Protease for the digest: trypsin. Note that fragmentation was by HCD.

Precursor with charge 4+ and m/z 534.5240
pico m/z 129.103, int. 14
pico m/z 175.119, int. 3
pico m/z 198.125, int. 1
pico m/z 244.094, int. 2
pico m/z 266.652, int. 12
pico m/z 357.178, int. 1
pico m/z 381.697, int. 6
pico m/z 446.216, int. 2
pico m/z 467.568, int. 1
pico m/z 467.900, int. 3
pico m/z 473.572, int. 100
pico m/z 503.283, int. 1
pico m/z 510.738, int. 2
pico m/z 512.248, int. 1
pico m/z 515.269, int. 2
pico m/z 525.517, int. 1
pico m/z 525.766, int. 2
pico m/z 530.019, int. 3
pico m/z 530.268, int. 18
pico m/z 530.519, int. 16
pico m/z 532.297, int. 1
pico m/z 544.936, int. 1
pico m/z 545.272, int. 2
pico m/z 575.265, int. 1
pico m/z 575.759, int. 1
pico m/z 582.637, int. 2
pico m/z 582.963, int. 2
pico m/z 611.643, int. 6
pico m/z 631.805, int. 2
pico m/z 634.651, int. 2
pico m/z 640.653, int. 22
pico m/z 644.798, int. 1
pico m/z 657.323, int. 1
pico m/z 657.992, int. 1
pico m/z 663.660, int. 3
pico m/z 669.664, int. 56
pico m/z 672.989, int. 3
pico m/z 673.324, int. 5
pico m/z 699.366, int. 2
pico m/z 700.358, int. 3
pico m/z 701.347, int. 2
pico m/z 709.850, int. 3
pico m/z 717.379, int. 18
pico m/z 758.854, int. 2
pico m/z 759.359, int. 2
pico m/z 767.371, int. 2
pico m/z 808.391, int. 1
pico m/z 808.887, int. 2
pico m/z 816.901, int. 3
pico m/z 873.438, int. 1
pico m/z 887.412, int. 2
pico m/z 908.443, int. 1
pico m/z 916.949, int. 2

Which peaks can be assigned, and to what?
473.572 [y12(3+)] | 669.664 [y18(3+)] | 640.653 [y17(3+)] | 530.268 [p-17(4+)] | 717.379 [b7] | 530.519 [p-17(4+)+i] | 266.652 [y5(2+)] | 611.643 [y16(3+)] | 381.697 [y7(2+)] | 700.358 [b7-17] | 175.119 [y1] | 530.019 [p-18(4+)] | 709.850 [y12(2+)] | 816.901 [y14(2+)] | 515.269 [y5-17] | 545.272 [y14(3+)+i] | 510.738 [y9(2+)] | 582.637 [y15(3+)] | 446.216 [y8(2+)] | 699.366 [b7-18] | 701.347 [y12-17(2+)] | 759.359 [y13-17(2+)+i] | 758.854 [y13-17(2+)] | 767.371 [y13(2+)] | 244.094 [internal EGG] | 808.887 [y14-17(2+)+i] | 808.391 [y14-17(2+)] | 544.936 [y14(3+)] | 503.283 [b5] | 575.265 [y10(2+)] | 644.798 [y11-17(2+)] | 532.297 [y5] | 873.438 [y15(2+)] | 908.443 [y16-17(2+)] | 198.125 [b2-18]

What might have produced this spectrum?
KSSSLVDIREEETEGGSRR
Reliability: 0.99

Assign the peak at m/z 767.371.
m/z 767.371, ion y13(2+), the last 13 residues (DIREEETEGGSRR), charge 2+.

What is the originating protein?
Alsin (ALS2, Q96Q42), residues 463 to 481.